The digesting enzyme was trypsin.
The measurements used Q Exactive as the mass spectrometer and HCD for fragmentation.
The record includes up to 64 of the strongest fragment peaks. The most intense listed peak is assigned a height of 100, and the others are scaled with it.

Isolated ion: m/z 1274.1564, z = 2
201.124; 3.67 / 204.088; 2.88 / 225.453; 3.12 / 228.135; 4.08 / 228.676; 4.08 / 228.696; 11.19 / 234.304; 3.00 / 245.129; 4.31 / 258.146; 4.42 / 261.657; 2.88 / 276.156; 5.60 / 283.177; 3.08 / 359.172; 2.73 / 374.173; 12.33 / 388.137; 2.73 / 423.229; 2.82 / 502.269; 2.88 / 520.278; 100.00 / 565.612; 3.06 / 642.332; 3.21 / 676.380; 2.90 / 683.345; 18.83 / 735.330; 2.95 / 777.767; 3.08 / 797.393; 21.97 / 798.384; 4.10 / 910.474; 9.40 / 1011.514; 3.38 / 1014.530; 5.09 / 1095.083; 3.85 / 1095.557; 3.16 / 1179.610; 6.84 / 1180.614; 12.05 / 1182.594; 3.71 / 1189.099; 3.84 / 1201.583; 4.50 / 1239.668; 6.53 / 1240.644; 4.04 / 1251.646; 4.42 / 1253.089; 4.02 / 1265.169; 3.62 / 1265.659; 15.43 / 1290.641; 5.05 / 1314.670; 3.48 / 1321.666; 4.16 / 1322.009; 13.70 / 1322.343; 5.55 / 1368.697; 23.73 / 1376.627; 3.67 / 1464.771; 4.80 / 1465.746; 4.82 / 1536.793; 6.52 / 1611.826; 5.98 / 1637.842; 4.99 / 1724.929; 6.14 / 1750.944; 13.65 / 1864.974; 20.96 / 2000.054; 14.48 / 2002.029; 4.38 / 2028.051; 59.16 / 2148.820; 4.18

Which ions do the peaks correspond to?
mz,ion
276.16,y2
423.23,y3
520.28,y4
683.35,y5
797.39,y6
910.47,y7
1011.51,y8
1179.61,y10
1464.77,y12
1611.83,y13
1724.93,y14
1095.08,y18++
1189.10,y20++
228.14,b3
359.17,b4
1239.67,b11
1368.70,b12
1465.75,b13
1536.79,b14
1637.84,b15
1750.94,b16
1864.97,b17
2028.05,b18
1014.53,b18++
258.15,y2-H2O
502.27,y4-H2O
1290.64,y11-H2O
1180.61,y20-NH3++
642.33,b7-H2O
2000.05,a18
1265.17,prec-H2O++
1265.66,prec-NH3++
201.12,internal-LS
245.13,internal-PF
374.17,internal-PFE

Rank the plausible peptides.
GLGMTLSYLFREPATINYPFEK
P(correct): 99%
Other candidates: none in contention

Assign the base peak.
The ion y4 gives the peak at m/z 520.278; it corresponds to the last 4 residues (PFEK), charge 1+.